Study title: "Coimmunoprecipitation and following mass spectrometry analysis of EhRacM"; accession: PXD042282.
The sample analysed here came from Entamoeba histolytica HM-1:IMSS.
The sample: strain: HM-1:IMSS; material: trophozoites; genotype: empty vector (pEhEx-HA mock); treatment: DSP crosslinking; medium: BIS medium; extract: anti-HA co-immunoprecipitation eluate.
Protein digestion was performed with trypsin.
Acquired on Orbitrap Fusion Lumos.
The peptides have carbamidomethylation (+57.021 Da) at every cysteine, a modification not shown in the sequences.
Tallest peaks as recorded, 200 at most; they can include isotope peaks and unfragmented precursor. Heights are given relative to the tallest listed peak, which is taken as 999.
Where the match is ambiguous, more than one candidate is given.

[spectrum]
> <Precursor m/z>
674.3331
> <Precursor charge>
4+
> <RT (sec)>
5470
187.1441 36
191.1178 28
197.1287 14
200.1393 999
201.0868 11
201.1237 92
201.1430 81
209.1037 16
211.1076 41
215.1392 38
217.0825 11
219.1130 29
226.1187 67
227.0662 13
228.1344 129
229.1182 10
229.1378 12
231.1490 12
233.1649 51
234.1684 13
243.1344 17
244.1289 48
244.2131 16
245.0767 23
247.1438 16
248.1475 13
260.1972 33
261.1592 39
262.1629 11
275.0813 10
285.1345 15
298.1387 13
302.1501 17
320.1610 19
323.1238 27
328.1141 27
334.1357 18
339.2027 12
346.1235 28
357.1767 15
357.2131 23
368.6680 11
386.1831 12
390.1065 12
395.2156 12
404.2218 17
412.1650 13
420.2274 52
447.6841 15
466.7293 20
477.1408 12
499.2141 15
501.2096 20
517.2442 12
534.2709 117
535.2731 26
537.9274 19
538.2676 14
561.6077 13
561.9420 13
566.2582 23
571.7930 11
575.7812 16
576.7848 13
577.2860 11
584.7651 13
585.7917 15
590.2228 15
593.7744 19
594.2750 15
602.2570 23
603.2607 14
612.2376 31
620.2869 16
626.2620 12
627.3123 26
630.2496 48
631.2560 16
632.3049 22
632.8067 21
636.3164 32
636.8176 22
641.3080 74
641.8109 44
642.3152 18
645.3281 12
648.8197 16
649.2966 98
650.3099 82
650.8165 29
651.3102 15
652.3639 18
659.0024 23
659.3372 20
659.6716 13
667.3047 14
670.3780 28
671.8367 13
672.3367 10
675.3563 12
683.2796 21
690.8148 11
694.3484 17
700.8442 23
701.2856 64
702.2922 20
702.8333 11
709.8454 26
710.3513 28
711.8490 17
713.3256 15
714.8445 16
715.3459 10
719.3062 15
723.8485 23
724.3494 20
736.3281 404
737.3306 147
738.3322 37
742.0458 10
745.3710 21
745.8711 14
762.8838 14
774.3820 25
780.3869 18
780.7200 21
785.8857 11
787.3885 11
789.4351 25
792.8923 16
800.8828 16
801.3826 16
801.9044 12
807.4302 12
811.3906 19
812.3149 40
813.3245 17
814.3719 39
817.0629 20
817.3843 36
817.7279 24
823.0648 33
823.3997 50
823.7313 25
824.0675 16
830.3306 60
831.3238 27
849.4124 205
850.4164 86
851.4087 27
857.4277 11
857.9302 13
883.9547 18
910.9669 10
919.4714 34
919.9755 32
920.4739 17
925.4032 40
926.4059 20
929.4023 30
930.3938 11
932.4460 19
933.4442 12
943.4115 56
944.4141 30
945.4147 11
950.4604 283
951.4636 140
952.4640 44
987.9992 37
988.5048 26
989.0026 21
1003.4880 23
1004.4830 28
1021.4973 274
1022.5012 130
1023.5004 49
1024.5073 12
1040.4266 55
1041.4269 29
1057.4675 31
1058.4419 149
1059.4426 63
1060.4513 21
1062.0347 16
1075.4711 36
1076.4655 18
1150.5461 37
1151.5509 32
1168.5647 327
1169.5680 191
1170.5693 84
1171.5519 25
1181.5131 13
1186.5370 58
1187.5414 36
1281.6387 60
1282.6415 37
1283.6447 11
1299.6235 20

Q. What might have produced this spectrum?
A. NIEDTFHAELDKIFATLSDNCLK (almost certain)

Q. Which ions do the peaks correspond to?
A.
260.1972,y2
420.2274,y3
534.2709,y4
649.2966,y5
736.3281,y6
368.6680,y6++
849.4124,y7
950.4604,y8
1021.4973,y9
1168.5647,y10
1281.6387,y11
762.8838,y13++
883.9547,y15++
919.4714,y16++
987.9992,y17++
659.0024,y17+++
823.0648,y21+++
228.1344,b2
357.1767,b3
1057.4675,b9
517.2442,y4-NH3
719.3062,y6-NH3
932.4460,y8-H2O
466.7293,y8-H2O++
1003.4880,y9-H2O
1150.5461,y10-H2O
575.7812,y10-H2O++
211.1076,b2-NH3
1040.4266,b9-NH3
200.1393,a2
187.1441,internal-TL-CO
191.1178,internal-FA-CO
197.1287,internal-TL-H2O
201.0868,internal-AE
201.1237,internal-LS
209.1037,internal-HA
215.1392,internal-TL
217.0825,internal-DT
219.1130,internal-FA
227.0662,internal-ED-H2O
229.1182,internal-LD
233.1649,internal-IF-CO
243.1344,internal-IE
244.1289,internal-DK
245.0767,internal-ED
261.1592,internal-IF
275.0813,internal-NC
285.1345,internal-FH
302.1501,internal-FAT-H2O
320.1610,internal-FAT
328.1141,internal-EDT-H2O
346.1235,internal-EDT
357.2131,internal-LDK
386.1831,internal-TFH
390.1065,internal-DNC
477.1408,internal-SDNC
501.2096,internal-DTFH
201.1430,a2 isotope
229.1378,b2 isotope
234.1684,internal-IF-CO isotope
262.1629,internal-IF isotope
535.2731,y4 isotope
659.3372,y17+++ isotope
659.6716,y17+++ 2nd isotope
737.3306,y6 isotope
738.3322,y6 2nd isotope
823.3997,y21+++ isotope
823.7313,y21+++ 2nd isotope
824.0675,y21+++ 3rd isotope
850.4164,y7 isotope
919.9755,y16++ isotope
920.4739,y16++ 2nd isotope
933.4442,y8-H2O isotope
951.4636,y8 isotope
952.4640,y8 2nd isotope
988.5048,y17++ isotope
989.0026,y17++ 2nd isotope
1004.4830,y9-H2O isotope
1022.5012,y9 isotope
1023.5004,y9 2nd isotope
1024.5073,y9 3rd isotope
1041.4269,b9-NH3 isotope
1151.5509,y10-H2O isotope
1169.5680,y10 isotope
1170.5693,y10 2nd isotope
1282.6415,y11 isotope
1283.6447,y11 2nd isotope

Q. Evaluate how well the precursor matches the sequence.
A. Expected m/z 674.3324; deviation +1.0 ppm.

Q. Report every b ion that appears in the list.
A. b2, b3 and b9.

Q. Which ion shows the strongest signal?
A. The signal at m/z 200.1393 corresponds to a2, namely the first 2 residues (NI), charge 1+, minus CO.